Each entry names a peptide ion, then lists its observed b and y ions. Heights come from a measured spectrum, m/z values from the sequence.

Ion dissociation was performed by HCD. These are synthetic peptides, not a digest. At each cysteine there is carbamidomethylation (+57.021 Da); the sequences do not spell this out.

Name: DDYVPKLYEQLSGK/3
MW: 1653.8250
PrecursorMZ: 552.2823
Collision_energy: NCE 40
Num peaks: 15
147.113 839 y(1)
204.134 490 y(2)
231.061 779 b(2)
291.166 959 y(3)
394.124 330 b(3)
404.250 539 y(4)
532.309 340 y(5)
533.301 549 y(9)²⁺
581.827 879 y(10)²⁺
631.361 200 y(11)²⁺
661.352 360 y(6)
824.415 809 y(7)
937.499 999 y(8)
1065.594 290 y(9)
1162.647 210 y(10)

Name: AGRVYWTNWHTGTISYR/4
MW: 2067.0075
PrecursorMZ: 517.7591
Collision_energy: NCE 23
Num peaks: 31
175.119 10 y(1)
213.111 50 y(3)²⁺
269.653 40 y(4)²⁺
274.153 70 b(5)²⁺
338.182 60 y(2)
367.193 300 b(6)²⁺
384.235 50 b(4)
417.716 120 b(7)²⁺
425.214 430 y(3)
445.886 100 y(11)³⁺
467.741 110 y(8)²⁺
474.738 40 b(8)²⁺
507.913 70 y(12)³⁺
538.298 70 y(4)
547.299 340 b(5)
560.780 200 y(9)²⁺
617.802 669 y(10)²⁺
636.307 20 b(10)²⁺
639.346 30 y(5)
647.324 60 y(15)³⁺
666.331 80 y(16)³⁺
668.326 999 y(11)²⁺
696.367 90 y(6)
715.342 20 b(12)²⁺
733.378 180 b(6)
761.365 200 y(12)²⁺
765.865 260 b(13)²⁺
797.415 80 y(7)
822.408 40 b(14)²⁺
834.426 30 b(7)
934.474 60 y(8)

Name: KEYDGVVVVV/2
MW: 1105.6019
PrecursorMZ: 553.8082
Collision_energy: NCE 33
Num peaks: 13
118.086 170 y(1)
217.155 310 y(2)
258.145 30 b(2)
297.132 10 b(5)²⁺
346.666 10 b(6)²⁺
396.200 100 b(7)²⁺
421.208 50 b(3)
536.235 90 b(4)
593.257 40 b(5)
692.325 519 b(6)
791.393 999 b(7)
849.472 30 y(8)
890.462 599 b(8)

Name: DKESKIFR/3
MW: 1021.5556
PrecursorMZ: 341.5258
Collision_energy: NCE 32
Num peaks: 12
175.119 460 y(1)
244.129 80 b(2)
282.187 40 y(4)²⁺
322.187 999 y(2)
325.703 70 y(5)²⁺
373.172 150 b(3)
435.271 759 y(3)
460.204 50 b(4)
563.366 90 y(4)
588.299 20 b(5)
650.398 110 y(5)
779.441 40 y(6)

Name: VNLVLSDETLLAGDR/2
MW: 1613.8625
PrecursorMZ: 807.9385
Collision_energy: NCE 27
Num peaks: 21
175.119 50 y(1)
214.119 609 b(2)
290.146 10 y(2)
327.203 999 b(3)
347.167 140 y(3)
418.204 170 y(4)
426.271 300 b(4)
531.289 100 y(5)
539.355 80 b(5)
595.307 10 y(11)²⁺
626.387 10 b(6)
644.373 50 y(6)
701.383 20 y(13)²⁺
745.420 80 y(7)
874.463 80 y(8)
971.504 10 b(9)
989.490 140 y(9)
1076.522 519 y(10)
1189.606 619 y(11)
1288.674 190 y(12)
1401.758 50 y(13)

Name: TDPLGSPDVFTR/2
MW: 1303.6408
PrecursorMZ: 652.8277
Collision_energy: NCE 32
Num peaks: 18
175.119 40 y(1)
217.082 90 b(2)
276.167 20 y(2)
314.135 90 b(3)
367.695 20 y(6)²⁺
411.211 10 y(7)²⁺
423.235 40 y(3)
427.219 30 b(4)
484.240 30 b(5)
522.303 160 y(4)
544.790 509 y(10)²⁺
571.272 40 b(6)
637.330 20 y(5)
734.383 509 y(6)
821.415 170 y(7)
878.437 999 y(8)
991.521 250 y(9)
1088.573 140 y(10)

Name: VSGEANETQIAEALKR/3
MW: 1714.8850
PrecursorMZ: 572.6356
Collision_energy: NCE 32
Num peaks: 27
175.119 170 y(1)
187.108 350 b(2)
244.129 20 b(3)
244.171 20 y(4)²⁺
303.214 90 y(2)
344.211 40 y(6)²⁺
373.172 40 b(4)
400.753 40 y(7)²⁺
416.298 90 y(3)
464.782 40 y(8)²⁺
487.335 170 y(4)
515.306 100 y(9)²⁺
558.252 10 b(6)
579.828 80 y(10)²⁺
616.378 260 y(5)
636.849 310 y(11)²⁺
672.367 529 y(12)²⁺
687.415 609 y(6)
736.889 110 y(13)²⁺
765.400 799 y(14)²⁺
808.916 999 y(15)²⁺
916.401 30 b(9)
928.557 270 y(8)
1029.605 340 y(9)
1158.648 120 y(10)
1272.691 80 y(11)
1343.728 30 y(12)

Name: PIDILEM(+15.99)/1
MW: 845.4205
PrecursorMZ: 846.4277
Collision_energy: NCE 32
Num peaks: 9
166.053 90 y(1)
211.144 110 b(2)
295.096 80 y(2)
326.171 999 b(3)
408.180 80 y(3)
439.255 519 b(4)
521.264 20 y(4)
552.339 100 b(5)
681.382 50 b(6)

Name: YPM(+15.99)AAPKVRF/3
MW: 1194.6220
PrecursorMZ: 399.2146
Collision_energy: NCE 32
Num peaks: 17
166.086 20 y(1)
261.123 20 b(2)
322.187 80 y(2)
323.705 250 y(5)²⁺
359.224 90 y(6)²⁺
394.742 110 y(7)²⁺
408.159 20 b(3)
421.256 310 y(3)
468.260 210 y(8)²⁺
479.196 50 b(4)
516.787 360 y(9)²⁺
549.351 160 y(4)
550.233 10 b(5)
646.404 999 y(5)
717.441 270 y(6)
788.478 619 y(7)
935.513 90 y(8)

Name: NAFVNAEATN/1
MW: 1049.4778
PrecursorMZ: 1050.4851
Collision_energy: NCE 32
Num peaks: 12
133.061 50 y(1)
186.087 430 b(2)
234.108 80 y(2)
333.156 999 b(3)
432.224 210 b(4)
434.188 20 y(4)
505.225 20 y(5)
546.267 40 b(5)
617.304 160 b(6)
619.268 10 y(6)
718.337 10 y(7)
746.347 30 b(7)

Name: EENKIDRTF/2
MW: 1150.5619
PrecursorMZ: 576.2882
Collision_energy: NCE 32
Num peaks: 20
166.086 60 y(1)
259.092 130 b(2)
267.134 60 y(2)
373.135 30 b(3)
390.224 100 y(6)²⁺
423.235 200 y(3)
443.225 40 b(7)²⁺
447.246 340 y(7)²⁺
493.749 170 b(8)²⁺
501.230 20 b(4)
511.767 100 y(8)²⁺
538.262 649 y(4)
614.314 40 b(5)
651.346 999 y(5)
729.341 20 b(6)
779.441 260 y(6)
885.442 10 b(7)
893.484 290 y(7)
986.490 10 b(8)
1022.527 10 y(8)

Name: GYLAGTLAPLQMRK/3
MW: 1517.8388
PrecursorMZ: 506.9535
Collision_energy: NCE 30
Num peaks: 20
147.113 90 y(1)
221.092 410 b(2)
303.214 10 y(2)
334.176 190 b(3)
386.729 270 y(6)²⁺
405.213 20 b(4)
422.247 170 y(7)²⁺
434.254 50 y(3)
478.789 80 y(8)²⁺
529.313 60 y(9)²⁺
557.824 330 y(10)²⁺
562.313 70 y(4)
593.342 330 y(11)²⁺
649.884 210 y(12)²⁺
675.397 40 y(5)
731.416 70 y(13)²⁺
772.450 999 y(6)
843.487 310 y(7)
956.571 90 y(8)
1114.640 30 y(10)